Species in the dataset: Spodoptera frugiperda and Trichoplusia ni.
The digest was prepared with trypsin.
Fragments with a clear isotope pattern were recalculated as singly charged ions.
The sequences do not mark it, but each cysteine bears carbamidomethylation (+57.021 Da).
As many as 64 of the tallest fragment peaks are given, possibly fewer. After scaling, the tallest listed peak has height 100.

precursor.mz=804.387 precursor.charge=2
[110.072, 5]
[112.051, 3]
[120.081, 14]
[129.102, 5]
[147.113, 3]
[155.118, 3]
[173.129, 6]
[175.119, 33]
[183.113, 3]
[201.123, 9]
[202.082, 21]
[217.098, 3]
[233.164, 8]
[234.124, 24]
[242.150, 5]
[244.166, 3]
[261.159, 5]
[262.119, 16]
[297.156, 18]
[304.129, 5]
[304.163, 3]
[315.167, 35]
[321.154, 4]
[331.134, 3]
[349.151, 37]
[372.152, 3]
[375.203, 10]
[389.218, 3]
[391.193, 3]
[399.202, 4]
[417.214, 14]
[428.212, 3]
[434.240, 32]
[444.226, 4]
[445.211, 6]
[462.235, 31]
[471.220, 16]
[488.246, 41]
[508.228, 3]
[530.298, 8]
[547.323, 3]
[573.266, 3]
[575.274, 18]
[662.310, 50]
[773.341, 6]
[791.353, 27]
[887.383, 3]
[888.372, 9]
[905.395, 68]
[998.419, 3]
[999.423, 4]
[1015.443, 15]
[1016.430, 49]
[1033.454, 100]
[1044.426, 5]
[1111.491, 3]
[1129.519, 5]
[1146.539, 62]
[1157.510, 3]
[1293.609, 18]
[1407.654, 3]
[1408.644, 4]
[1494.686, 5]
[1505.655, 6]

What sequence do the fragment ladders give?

Taking the precursor at m/z 804.387 with its charge of 2+, we get a neutral mass of 1606.759 Da.

With water plus a proton (19.018) as the starting point, the y ladder from the C-terminus reads:
y1 175.119: +156.101 = R
y2 304.163: +129.044 = E
y3 391.193: +87.030 = S
y4 488.246: +97.053 = P
y5 575.274: +87.028 = S
y6 662.310: +87.036 = S
y7 791.353: +129.043 = E
y8 905.395: +114.042 = N
y9 1033.454: +128.059 = Q
y10 1146.539: +113.085 = L/I
y11 1293.609: +147.070 = F
y12 1407.654: +114.045 = N
y13 1494.686: +87.032 = S
Mass difference, last y ion to MH+: 113.08 = L/I

In the b series, reading runs from the N-terminus and begins at a proton (1.007):
b2 201.123: +200.116 = a gap consistent with L/I + S, or T + V
b3 315.167: +114.044 = N
b4 462.235: +147.068 = F

The peptide assignment is ISNFIQNESSPSER, for which the calculated mass is 1606.759 Da. The mass differences alone cannot distinguish L from I.

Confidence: firm, 99%
Peak annotations:
1033.45  y9
905.40  y8
1146.54  y10
662.31  y6
1016.43  y9-NH3
488.25  y4
349.15  internal-SNF
315.17  b3
175.12  y1
434.24  a4
462.24  b4
791.35  y7
234.12  internal-NF-CO
202.08  internal-SN
297.16  b3-H2O
1293.61  y11
575.27  y5
262.12  internal-NF
471.22  y4-NH3
1015.44  y9-H2O
120.08  F immonium
375.20  internal-NFI
201.12  b2
888.37  y8-NH3
233.16  internal-FI-CO
773.34  y7-H2O
173.13  a2
445.21  b4-NH3
1494.69  y13
1129.52  y10-NH3
261.16  internal-FI
242.15  internal-IQ
444.23  b4-H2O
183.11  b2-H2O
389.22  internal-FIQ
304.16  y2
508.23  y9-H2O++
372.15  internal-QNE
391.19  y3
887.38  y8-H2O
1407.65  y12